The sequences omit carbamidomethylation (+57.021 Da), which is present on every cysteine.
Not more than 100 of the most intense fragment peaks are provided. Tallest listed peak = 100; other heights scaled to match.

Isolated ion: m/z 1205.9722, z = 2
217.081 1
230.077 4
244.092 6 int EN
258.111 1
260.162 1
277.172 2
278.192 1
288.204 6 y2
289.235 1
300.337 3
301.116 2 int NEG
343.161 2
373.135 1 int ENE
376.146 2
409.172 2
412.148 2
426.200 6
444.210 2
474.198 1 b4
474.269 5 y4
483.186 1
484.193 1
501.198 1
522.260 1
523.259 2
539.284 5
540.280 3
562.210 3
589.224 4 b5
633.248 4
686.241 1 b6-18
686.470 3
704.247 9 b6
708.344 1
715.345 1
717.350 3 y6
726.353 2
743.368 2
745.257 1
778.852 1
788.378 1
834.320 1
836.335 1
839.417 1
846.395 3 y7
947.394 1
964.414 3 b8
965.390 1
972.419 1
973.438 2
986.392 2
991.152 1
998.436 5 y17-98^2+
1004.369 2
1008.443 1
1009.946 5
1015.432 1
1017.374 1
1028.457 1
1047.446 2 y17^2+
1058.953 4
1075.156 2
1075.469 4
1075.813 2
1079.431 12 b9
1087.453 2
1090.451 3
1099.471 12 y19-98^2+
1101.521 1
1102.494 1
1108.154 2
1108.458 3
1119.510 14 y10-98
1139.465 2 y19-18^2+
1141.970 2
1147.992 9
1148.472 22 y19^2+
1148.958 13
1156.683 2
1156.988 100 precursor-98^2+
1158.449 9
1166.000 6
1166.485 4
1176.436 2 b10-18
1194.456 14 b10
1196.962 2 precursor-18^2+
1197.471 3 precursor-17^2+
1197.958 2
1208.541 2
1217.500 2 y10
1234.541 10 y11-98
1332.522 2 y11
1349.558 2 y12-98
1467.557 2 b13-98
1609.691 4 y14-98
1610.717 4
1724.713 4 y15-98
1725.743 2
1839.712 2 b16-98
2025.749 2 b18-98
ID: DSDRDDFLDDFGS(ph)ENEGELR
Probability: 0.99
Chemical formula: C95H140N27O45P
Share of listed intensity explained: 62%
Cleavages seen: 12 of 19
Protein's organism: Homo sapiens
Neutral mass: 2409.930 Da
Order not fixed by the main ion series: S2-D3, F7-L8, F11-S13, N15-E16, G17-E18, L19-R20
Probable second peptide in the scan: DNLTLWTSDTQGDEAEAGEGGEN, charge 2, m/z 1205.00; its peaks: 230.077: b2, 343.161: b3, 376.146: y4, 444.210: b4, 562.210: y6, 633.248: y7

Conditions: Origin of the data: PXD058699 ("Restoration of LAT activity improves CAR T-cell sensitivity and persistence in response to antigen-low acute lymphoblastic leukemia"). Organism(s): Homo sapiens. Sample details: strain: Jurkat (CD22BBz CAR clone) co-incubated with NALM6; material: cells; time: 15 min co-incubation; extract: phosphopeptides (TiO2 and Fe-NTA enrichment); fraction: high pH fraction 6. The peptides result from digestion with trypsin. The peptide ions were fragmented by HCD; the mass spectrometer was Q Exactive HF-X.